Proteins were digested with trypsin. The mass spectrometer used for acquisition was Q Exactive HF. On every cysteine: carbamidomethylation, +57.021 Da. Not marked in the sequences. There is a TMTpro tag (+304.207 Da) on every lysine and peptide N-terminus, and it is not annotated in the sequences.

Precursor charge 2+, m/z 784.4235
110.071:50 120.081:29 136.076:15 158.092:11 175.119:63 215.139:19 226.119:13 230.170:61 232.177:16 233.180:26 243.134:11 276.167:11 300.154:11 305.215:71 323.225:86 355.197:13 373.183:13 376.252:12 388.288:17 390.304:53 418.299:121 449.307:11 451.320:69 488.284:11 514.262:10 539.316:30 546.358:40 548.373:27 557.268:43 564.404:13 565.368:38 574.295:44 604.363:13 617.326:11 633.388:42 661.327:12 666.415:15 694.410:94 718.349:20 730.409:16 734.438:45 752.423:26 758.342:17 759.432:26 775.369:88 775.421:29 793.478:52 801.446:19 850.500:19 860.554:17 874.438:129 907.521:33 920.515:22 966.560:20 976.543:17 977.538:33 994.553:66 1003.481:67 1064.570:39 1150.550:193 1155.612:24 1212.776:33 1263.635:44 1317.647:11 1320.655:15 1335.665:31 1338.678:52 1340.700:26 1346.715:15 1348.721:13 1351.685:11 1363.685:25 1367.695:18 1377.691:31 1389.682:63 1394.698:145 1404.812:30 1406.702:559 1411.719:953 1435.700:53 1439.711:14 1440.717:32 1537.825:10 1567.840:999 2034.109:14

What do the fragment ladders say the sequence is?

The neutral mass is 1566.832 Da for the 2+ precursor at m/z 784.4235.

y series, read from the C-terminus, beginning at water plus a proton (19.018):
y1 175.119: +156.101 = R
y2 276.167: +101.048 = T
y(n) 574.295: +298.128 = an open gap
y(n) 661.327: +87.032 = S
y(n) 718.349: +57.022 = G
y(n) 775.369: +57.020 = G
y(n) 874.438: +99.069 = V
y(n) 1003.481: +129.043 = E
y(n) 1150.550: +147.069 = F
Taking the last y ion from MH+ leaves 417.29 = L/I with the terminal +304.21

b ladder, starting at 1.007 for a proton, read from the N-terminus:
b1 418.299: +417.292 = L/I with the terminal +304.21
b2 565.368: +147.069 = F
b3 694.410: +129.042 = E
b4 793.478: +99.068 = V
b5 850.500: +57.022 = G
b6 907.521: +57.021 = G
b7 994.553: +87.032 = S

Partial sequence: LFEVGGS[298.128]TR. L is written for L/I.

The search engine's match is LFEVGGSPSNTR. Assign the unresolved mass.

- PSN: calculated 298.128, observed 298.128
Calculated mass 1566.833 Da; observed 1566.832 Da.

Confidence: near certain
Peak assignments:
| m/z | ion |
|---|---|
| 120.08 | imm. F |
| 158.09 | y1-NH3 |
| 175.12 | y1 |
| 276.17 | y2 |
| 305.22 | cleaved tag |
| 373.18 | y3-NH3 |
| 390.30 | a1 |
| 418.30 | b1 |
| 557.27 | y5-NH3 |
| 565.37 | b2 |
| 574.30 | y5 |
| 661.33 | y6 |
| 666.42 | a3 |
| 694.41 | b3 |
| 718.35 | y7 |
| 758.34 | y8-NH3 |
| 775.37 | y8 |
| 775.42 | precursor-H2O²⁺ |
| 793.48 | b4 |
| 850.50 | b5 |
| 874.44 | y9 |
| 907.52 | b6 |
| 966.56 | a7 |
| 976.54 | b7-H2O |
| 994.55 | b7 |
| 1003.48 | y10 |
| 1150.55 | y11 |
| 1567.84 | precursor |